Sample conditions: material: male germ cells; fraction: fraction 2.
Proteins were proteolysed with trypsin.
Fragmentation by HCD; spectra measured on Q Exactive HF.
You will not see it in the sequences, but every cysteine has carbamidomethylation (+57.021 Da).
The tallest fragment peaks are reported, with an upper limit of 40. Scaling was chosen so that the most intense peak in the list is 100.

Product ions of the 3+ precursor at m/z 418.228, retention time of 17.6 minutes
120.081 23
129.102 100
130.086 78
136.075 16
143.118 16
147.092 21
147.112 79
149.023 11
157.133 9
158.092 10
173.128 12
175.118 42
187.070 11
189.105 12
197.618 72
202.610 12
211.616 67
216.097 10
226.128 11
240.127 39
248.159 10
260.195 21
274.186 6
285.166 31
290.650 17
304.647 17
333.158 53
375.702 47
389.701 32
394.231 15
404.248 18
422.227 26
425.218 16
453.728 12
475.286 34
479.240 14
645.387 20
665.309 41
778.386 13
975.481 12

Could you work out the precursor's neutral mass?
1251.662 Da, i.e. (m/z − 1.00728) × 3.

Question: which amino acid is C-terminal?
K, that is, lysine.

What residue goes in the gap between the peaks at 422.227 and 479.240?
The spacing of 57.013 matches glycine (G), whose residue mass is 57.021.

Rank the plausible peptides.
RQHGEGLAGSLK 0.99

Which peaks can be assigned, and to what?
- y1, 147.112
- y2, 260.195
- y4, 404.248
- y5, 475.286
- y7, 645.387
- b2, 285.166
- b3, 422.227
- b3^2, 211.616
- b4, 479.240
- b4^2, 240.127
- b5^2, 304.647
- b6, 665.309
- b6^2, 333.158
- b7, 778.386
- b7^2, 389.701
- b8^2, 425.218
- b9^2, 453.728
- y1-18, 129.102
- y1-17, 130.086
- b3-18^2, 202.610
- b10-18, 975.481
- a3, 394.231
- GE internal, 187.070
- AGS internal, 216.097